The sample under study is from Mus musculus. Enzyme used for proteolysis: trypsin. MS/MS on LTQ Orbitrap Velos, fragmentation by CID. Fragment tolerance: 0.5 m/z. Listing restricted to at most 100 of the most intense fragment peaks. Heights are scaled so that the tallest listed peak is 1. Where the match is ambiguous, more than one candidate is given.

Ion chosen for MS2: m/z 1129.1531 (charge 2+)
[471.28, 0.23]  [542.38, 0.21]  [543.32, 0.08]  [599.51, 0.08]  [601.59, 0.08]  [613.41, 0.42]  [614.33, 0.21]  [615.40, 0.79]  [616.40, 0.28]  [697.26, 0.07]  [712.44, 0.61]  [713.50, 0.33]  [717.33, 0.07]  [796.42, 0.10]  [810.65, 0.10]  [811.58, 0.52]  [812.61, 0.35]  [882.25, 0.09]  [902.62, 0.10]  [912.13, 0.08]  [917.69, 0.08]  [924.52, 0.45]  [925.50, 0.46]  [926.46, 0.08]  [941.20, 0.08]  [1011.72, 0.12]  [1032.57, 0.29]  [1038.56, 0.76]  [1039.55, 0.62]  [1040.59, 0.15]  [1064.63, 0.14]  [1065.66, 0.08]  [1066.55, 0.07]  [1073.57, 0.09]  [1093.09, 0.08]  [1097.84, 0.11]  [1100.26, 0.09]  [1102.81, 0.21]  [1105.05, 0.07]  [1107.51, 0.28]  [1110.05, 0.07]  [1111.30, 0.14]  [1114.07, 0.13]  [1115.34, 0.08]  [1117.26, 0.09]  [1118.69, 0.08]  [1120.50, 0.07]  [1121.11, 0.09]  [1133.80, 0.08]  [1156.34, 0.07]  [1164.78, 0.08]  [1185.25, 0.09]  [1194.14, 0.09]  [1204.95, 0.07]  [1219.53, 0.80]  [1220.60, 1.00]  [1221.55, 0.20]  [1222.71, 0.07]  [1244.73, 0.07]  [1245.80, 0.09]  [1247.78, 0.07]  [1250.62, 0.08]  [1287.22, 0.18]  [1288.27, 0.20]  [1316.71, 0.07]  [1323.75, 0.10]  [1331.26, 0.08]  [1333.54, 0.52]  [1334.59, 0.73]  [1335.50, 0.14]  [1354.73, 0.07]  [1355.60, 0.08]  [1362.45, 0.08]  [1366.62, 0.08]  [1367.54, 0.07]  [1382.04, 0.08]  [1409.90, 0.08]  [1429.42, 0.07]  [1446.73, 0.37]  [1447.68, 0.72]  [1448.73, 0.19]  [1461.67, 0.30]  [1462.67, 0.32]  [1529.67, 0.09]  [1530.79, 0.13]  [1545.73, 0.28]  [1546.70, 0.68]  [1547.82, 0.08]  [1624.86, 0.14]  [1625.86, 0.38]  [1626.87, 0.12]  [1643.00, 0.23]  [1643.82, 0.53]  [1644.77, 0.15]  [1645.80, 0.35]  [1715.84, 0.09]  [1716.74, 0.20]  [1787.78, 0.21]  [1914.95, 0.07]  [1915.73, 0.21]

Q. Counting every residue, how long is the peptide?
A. A total of 19 residues.

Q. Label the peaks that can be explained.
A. 1219.53 is y11, 615.40 is y5, 1038.56 is b8, 1039.55 is b8 13C, 712.44 is b5, 811.58 is b6, 1333.54 is y12, 924.52 is b7, 613.41 is b4, 1625.86 is b14-NH3, 1446.73 is y13, 812.61 is b6 13C, 713.50 is b5 13C, 616.40 is y5 13C, 1545.73 is y14, 471.28 is b2, 1643.00 is b14, 542.38 is b3, 614.33 is b4 13C, 1624.86 is b14-H2O, 1626.87 is b14-NH3 13C, 902.62 is y8, 1715.84 is y16, 1529.67 is b13, 1355.60 is b11, 1118.69 is b9-NH3, 543.32 is b3 13C, 1164.78 is a10, 1316.71 is y12-NH3, 1914.95 is y18

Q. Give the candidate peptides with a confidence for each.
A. [TMT6plex]-LQAAVVLNPGYSSIPPVFR
Match probability: 0.99

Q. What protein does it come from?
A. THO complex subunit 5 homolog (Thoc5, Q8BKT7), residues 563 to 581.

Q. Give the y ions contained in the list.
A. y5, y8, y11, y12, y13, y14, y16 and y18.